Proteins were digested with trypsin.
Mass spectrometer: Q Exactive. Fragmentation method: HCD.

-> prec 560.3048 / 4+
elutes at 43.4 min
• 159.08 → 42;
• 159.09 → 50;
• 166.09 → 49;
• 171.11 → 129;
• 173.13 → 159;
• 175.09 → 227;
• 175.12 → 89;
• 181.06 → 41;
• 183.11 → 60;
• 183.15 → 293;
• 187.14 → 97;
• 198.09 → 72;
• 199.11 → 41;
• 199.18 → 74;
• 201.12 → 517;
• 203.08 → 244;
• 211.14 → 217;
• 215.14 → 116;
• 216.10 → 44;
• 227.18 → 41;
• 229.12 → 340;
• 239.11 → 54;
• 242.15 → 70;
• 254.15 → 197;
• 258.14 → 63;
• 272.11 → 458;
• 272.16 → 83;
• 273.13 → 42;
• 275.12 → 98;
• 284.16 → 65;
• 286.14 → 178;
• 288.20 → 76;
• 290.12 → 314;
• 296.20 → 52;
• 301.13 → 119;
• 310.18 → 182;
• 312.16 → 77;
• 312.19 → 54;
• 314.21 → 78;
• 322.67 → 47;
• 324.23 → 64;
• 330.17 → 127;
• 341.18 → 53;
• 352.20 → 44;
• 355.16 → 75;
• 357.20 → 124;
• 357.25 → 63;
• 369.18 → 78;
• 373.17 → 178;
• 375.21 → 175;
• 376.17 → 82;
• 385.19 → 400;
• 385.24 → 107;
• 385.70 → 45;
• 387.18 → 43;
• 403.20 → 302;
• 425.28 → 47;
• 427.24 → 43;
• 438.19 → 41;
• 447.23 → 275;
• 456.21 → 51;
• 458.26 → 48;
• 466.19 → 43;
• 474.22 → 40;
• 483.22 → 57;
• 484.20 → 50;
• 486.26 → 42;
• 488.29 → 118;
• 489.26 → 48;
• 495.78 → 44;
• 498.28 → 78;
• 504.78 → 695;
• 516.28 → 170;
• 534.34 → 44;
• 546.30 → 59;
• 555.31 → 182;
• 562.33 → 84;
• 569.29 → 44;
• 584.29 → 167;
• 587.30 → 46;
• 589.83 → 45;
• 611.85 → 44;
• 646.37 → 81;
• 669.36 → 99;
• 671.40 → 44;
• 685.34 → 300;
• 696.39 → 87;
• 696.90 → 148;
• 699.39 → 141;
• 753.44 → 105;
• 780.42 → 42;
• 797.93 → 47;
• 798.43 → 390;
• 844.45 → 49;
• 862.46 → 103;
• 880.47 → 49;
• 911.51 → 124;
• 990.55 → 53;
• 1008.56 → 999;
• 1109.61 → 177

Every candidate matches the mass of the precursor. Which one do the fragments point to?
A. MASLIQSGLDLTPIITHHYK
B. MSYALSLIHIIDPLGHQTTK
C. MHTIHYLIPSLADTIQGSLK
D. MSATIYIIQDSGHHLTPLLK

A. Matched b and y fragment ions: 18 for A, 3 for B, 0 for C and 2 for D.

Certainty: very strong
Marked peaks:
310.18	y2
447.23	y3
584.29	y4
685.34	y5
229.12	y5+++
798.43	y6
911.51	y7
1008.56	y8
504.78	y8++
1109.61	y9
555.31	y9++
611.85	y10++
669.36	y11++
797.93	y14++
203.08	b2
290.12	b3
403.20	b4
516.28	b5
780.42	y6-H2O
990.55	y8-H2O
495.78	y8-H2O++
546.30	y9-H2O++
272.11	b3-H2O
385.19	b4-H2O
498.28	b5-H2O
175.09	a2
375.21	a4
488.29	a5
159.08	int. AS
171.11	int. GL
173.13	int. SL-CO
183.11	int. SL-H2O
183.15	int. PI-CO
187.14	int. LT-CO
198.09	int. QS-H2O
199.11	int. TP
199.18	int. LI-CO
201.12	int. SL
211.14	int. PI
215.14	int. LT
216.10	int. QS
227.18	int. LI
239.11	int. TH
242.15	int. IQ
254.15	int. ASL-H2O
258.14	int. SGL
272.16	int. ASL
273.13	int. HY-CO
275.12	int. HH
286.14	int. GLD
296.20	int. SLI-H2O
301.13	int. HY
312.16	int. DLT-H2O
312.19	int. LTP
314.21	int. SLI
324.23	int. PII
330.17	int. DLT
352.20	int. ITH
373.17	int. SGLD
376.17	int. THH
385.24	int. ASLI
425.28	int. LTPI
489.26	int. ITHH
562.33	int. PIITH
699.39	int. PIITHH